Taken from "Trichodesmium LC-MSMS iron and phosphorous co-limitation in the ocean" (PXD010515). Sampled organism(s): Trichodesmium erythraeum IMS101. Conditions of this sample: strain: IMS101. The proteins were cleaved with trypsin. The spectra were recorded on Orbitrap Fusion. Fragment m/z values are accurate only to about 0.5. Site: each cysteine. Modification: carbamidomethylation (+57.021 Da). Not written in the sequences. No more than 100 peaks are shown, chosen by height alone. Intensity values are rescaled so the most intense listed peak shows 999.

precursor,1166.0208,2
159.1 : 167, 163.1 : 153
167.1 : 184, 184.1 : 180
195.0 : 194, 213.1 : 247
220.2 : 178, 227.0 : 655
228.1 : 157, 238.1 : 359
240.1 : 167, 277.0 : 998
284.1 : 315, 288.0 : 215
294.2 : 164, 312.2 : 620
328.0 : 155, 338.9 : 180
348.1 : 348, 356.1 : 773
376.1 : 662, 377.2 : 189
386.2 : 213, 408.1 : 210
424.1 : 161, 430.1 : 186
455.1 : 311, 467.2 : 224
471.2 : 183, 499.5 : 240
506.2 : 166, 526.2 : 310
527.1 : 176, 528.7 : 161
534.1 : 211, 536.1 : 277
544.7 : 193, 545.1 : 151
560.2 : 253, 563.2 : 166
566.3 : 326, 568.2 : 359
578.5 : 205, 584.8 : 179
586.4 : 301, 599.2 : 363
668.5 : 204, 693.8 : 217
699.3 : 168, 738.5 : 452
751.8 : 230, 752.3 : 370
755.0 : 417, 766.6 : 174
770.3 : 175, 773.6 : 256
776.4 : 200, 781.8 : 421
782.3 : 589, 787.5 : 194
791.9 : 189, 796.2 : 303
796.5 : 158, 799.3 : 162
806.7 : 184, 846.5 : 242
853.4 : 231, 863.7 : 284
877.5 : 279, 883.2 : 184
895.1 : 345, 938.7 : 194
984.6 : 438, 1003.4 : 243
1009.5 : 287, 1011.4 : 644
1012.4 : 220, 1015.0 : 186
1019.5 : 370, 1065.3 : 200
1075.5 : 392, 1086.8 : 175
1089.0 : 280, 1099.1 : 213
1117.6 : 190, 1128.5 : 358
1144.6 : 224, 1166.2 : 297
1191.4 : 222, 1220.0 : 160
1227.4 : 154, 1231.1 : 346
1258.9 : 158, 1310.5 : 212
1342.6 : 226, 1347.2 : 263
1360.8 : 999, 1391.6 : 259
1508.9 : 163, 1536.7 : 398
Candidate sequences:
  M[Oxidation]EVPEEPIWEGTAM[Oxidation]YQNFK 0.90
PTMs: oxidation on M1 and oxidation on M14
Calculated mass: 2330.0235 Da
Matched intensity: 16%
Bond coverage: 9 of 18
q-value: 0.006
Organism: Trichodesmium erythraeum
Order not shown by the fragments: M1-E2, P4-P7, I8-E10, G11-A13, F18-K19
Peak annotations:
- 159.1: imm. W
- 277.0: b2
- 294.2: y2
- 348.1: a3
- 376.1: b3
- 377.2: b3 isotope
- 408.1: y3
- 455.1: b4-H2O
- 536.1: y4
- 699.3: y5
- 752.3: y12++
- 846.5: y6
- 1075.5: y9